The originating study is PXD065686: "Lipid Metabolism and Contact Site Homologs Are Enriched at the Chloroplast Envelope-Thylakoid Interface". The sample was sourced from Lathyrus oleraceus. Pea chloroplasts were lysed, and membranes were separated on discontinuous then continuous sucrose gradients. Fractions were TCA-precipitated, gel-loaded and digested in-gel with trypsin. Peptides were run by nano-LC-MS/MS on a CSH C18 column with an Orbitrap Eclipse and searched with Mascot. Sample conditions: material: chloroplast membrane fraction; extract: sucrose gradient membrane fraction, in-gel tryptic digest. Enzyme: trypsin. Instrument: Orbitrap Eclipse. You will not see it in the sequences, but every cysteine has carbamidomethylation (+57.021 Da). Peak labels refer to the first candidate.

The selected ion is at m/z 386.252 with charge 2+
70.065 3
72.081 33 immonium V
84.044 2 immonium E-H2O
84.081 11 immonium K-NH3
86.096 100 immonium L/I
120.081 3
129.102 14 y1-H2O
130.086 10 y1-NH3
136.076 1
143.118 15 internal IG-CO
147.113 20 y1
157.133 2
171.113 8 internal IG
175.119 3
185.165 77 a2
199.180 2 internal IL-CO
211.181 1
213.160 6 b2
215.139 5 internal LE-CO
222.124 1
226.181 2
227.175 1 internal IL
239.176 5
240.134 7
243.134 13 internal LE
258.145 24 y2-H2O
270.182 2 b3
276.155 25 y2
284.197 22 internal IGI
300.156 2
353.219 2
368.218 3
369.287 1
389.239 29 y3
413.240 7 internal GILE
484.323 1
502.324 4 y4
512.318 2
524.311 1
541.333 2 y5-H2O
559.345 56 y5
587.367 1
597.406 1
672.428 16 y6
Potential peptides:
1. VIGILEK (fairly confident)
Modified residues: none
Formula: C36H66N8O10
Theoretical neutral mass: 770.4902 Da
Explained intensity: 92%
Cleavages seen: 6 of 6
Measured neutral mass: 770.489 Da